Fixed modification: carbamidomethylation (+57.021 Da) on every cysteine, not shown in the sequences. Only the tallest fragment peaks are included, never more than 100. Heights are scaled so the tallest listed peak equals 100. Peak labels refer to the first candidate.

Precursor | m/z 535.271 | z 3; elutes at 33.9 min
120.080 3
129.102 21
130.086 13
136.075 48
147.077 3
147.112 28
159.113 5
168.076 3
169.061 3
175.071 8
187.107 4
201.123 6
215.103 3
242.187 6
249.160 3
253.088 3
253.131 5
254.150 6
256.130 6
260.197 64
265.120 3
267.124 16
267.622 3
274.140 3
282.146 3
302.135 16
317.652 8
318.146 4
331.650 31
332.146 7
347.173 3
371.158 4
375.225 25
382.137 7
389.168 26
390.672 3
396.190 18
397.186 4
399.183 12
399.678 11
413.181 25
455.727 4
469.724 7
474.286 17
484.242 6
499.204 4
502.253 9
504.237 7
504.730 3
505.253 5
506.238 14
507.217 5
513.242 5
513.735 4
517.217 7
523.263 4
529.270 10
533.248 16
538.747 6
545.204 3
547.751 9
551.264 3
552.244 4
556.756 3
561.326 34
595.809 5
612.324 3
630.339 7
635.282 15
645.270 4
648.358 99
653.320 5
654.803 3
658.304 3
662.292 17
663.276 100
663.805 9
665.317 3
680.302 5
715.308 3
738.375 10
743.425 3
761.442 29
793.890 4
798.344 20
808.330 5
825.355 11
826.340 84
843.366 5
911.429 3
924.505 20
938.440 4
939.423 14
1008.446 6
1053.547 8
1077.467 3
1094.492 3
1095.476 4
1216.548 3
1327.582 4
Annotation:
* 147.112 = y1 +K
* 260.197 = y2 +L
* 375.225 = y3 +D
* 561.326 = y5 +SV
* 648.358 = y6 +S
* 761.442 = y7 +L
* 924.505 = y8 +Y
* 1053.547 = y9 +E
* 595.809 = y10^2 +H
* 653.320 = y11^2 +D
* 738.375 = y13^2 +GI
* 551.264 = b5
* 680.302 = b6 +E
* 843.366 = b7 +Y
* 129.102 = y1-H2O
* 130.086 = y1-NH3
* 242.187 = y2-H2O
* 743.425 = y7-H2O
* 168.076 = b2-H2O
* 169.061 = b2-NH3
* 282.146 = b3-NH3
* 396.190 = b4-H2O
* 533.248 = b5-H2O
* 267.124 = b5-H2O^2
* 267.622 = b5-NH3^2
* 662.292 = b6-H2O
* 663.276 = b6-NH3
* 331.650 = b6-H2O^2
* 825.355 = b7-H2O
* 826.340 = b7-NH3
* 413.181 = b7-H2O^2
* 938.440 = b8-H2O
* 939.423 = b8-NH3
* 469.724 = b8-H2O^2
* 513.242 = b9-H2O^2
* 513.735 = b9-NH3^2
* 556.756 = b10-H2O^2
* 1327.582 = b12-NH3
* 663.805 = b12-H2O^2
* 523.263 = a5
* 529.270 = prec-H2O^3
* 147.077 = int SS-CO
* 159.113 = int SV-CO
* 175.071 = int SS
* 187.107 = int SV
* 201.123 = int LS
* 215.103 = int VD
* 256.130 = int SSV-H2O
* 274.140 = int SSV
* 302.135 = int SVD
* 382.137 = int DHE
* 389.168 = int SSVD
* 545.204 = int DHEY
* 136.075 = Imm-Y
ID: QGIDHEYLSSVDLK
Probability correct: 99%
Mods: none; Elemental formula: C70H110N18O25; Monoisotopic mass: 1602.7890 Da; Intensity explained: 77%; Protein: Peroxisomal sarcosine oxidase (Pipox, Q9D826); Organism: Mus musculus; Observed mass: 1602.791 Da

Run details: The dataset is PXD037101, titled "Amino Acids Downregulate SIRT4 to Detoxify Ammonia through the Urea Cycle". Biological source: Mus musculus. Recorded for this sample: material: liver; extract: carbamyl-lysine peptide immunoenrichment. Protein cleavage by trypsin. Acquired on Orbitrap Fusion Lumos with HCD.